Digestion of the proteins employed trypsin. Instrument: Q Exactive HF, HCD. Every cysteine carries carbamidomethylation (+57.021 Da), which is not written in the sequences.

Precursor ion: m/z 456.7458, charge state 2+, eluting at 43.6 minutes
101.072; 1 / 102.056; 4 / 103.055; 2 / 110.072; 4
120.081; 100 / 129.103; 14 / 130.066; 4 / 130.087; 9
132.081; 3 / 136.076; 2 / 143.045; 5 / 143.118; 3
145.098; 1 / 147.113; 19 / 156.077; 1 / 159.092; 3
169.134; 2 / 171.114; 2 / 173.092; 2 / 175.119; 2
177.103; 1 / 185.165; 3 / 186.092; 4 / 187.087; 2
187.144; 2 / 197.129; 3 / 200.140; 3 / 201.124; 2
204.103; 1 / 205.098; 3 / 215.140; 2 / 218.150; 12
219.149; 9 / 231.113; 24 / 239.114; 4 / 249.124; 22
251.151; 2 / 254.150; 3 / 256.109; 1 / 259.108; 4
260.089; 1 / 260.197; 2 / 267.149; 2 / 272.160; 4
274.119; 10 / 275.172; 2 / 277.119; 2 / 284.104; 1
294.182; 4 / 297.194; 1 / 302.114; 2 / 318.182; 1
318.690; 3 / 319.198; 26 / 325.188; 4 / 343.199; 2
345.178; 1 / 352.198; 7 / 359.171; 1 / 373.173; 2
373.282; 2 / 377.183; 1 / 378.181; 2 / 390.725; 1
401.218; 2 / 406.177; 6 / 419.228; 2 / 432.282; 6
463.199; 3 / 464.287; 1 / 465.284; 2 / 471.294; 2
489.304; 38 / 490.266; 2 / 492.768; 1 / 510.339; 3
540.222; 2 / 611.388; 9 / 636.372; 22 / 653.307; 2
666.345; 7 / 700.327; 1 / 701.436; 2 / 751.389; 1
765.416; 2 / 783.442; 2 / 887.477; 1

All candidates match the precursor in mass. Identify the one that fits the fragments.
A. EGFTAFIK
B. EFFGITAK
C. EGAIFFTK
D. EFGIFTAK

Candidate B.

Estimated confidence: 99%
Peak identities: 102.056 (a1), 120.081 (immonium F), 129.103 (y1-H2O), 130.087 (y1-NH3), 143.118 (internal GI-CO), 145.098 (internal TA-CO), 147.113 (y1), 171.114 (internal GI), 173.092 (internal TA), 177.103 (internal FG-CO), 187.144 (internal IT-CO), 197.129 (internal IT-H2O), 200.140 (y2-H2O), 201.124 (y2-NH3), 205.098 (internal FG), 215.140 (internal IT), 218.150 (y2), 249.124 (a2), 254.150 (internal GIT-H2O), 259.108 (b2-H2O), 272.160 (internal GIT), 277.119 (b2), 318.182 (internal FGI), 318.690 (y6++), 319.198 (y3), 343.199 (internal GITA), 406.177 (b3-H2O), 419.228 (internal FGIT), 432.282 (y4), 463.199 (b4-H2O), 471.294 (y5-H2O), 489.304 (y5), 636.372 (y6), 783.442 (y7)